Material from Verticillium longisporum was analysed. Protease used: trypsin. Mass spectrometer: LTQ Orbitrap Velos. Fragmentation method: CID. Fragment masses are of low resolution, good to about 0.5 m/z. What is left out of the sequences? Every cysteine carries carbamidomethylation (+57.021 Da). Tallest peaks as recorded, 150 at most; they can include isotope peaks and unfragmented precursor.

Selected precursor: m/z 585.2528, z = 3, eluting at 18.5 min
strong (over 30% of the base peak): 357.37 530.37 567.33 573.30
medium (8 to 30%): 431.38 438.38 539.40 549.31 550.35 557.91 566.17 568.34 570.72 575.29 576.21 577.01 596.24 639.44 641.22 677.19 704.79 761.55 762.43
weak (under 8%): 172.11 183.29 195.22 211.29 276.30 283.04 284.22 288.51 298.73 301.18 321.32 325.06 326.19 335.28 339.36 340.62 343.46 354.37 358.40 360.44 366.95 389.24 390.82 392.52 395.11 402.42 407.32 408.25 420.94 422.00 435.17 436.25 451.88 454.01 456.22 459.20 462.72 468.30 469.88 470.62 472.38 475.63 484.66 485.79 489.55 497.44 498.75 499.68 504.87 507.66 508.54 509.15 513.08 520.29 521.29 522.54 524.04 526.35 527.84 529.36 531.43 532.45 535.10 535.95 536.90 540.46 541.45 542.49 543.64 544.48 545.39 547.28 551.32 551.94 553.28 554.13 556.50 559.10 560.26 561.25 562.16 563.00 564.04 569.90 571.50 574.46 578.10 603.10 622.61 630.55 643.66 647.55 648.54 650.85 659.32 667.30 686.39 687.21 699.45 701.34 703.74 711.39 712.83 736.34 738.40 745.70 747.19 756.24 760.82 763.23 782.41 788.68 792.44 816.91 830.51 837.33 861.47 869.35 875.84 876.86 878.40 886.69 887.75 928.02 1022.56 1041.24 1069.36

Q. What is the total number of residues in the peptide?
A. 14 amino acid residues.

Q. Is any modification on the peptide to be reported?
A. Yes. What should be reported: oxidation on M4 and oxidation on W7.

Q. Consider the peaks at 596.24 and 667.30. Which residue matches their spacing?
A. For a gap of 71.06, the match is alanine (A), with residue mass 71.04.

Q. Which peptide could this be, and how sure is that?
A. ETVM[Oxidation]TVW[Oxidation]HAACTCR (85%)

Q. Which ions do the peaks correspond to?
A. y8-H2O^2+ (530.37), y10^2+ (639.44), y8^2+ (539.40), b6 (677.19), b10-H2O^2+ (570.72), y4 (596.24), y7^2+ (438.38), b7-H2O^2+ (431.38), y11^2+ (712.83), y6 (738.40), y2 (335.28), b4-H2O (459.20), y5 (667.30)

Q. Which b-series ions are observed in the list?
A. b6.

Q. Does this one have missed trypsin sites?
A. There are none.